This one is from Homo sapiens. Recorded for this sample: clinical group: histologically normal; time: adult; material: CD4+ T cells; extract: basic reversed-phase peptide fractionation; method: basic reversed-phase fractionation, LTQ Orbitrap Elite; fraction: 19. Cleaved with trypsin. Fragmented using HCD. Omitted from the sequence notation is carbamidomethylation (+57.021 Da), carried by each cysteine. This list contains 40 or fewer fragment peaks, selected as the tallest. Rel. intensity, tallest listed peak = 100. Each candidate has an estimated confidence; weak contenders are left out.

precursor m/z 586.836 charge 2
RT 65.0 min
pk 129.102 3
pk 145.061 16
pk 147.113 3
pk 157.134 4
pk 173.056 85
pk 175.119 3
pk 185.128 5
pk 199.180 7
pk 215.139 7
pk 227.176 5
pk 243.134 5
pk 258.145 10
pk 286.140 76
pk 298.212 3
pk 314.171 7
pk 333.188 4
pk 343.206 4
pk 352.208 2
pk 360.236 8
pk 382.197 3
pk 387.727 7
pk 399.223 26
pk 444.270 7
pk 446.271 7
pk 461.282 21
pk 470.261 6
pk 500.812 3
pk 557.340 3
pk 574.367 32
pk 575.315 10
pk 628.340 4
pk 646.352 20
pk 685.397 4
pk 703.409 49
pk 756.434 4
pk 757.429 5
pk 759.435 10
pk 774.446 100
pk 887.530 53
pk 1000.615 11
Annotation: 147.113: y1+, 360.236: y3+, 461.282: y4+, 574.367: y5+, 703.409: y6+, 352.208: y6++, 774.446: y7+, 387.727: y7++, 887.530: y8+, 444.270: y8++, 1000.615: y9+, 500.812: y9++, 173.056: b1+, 286.140: b2+, 399.223: b3+, 470.261: b4+, 129.102: y1-H2O+, 343.206: y3-NH3+, 557.340: y5-NH3+, 685.397: y6-H2O+, 756.434: y7-H2O+, 145.061: a1+, 258.145: a2+, 157.134: int. LA-CO, 185.128: int. LA, 199.180: int. IL-CO, 215.139: int. LT, 227.176: int. IL, 243.134: int. EL, 298.212: int. ILA, 314.171: int. LAE
Match: (carb)-EILAELTGRK
Match confidence: 99%
Runners-up: none
Modifications: carbamylation on the N-terminus; Elemental formula: C50H89N15O17; Monoisotopic mass: 1171.6561 Da; Bonds covered: 8 of 9; From protein: Pyruvate dehydrogenase E1 component subunit alpha, somatic form, mitochondrial (PDHA1, P08559); Location: 133-142; Protein's organism: Homo sapiens; Residues the ladder does not order: G8-R9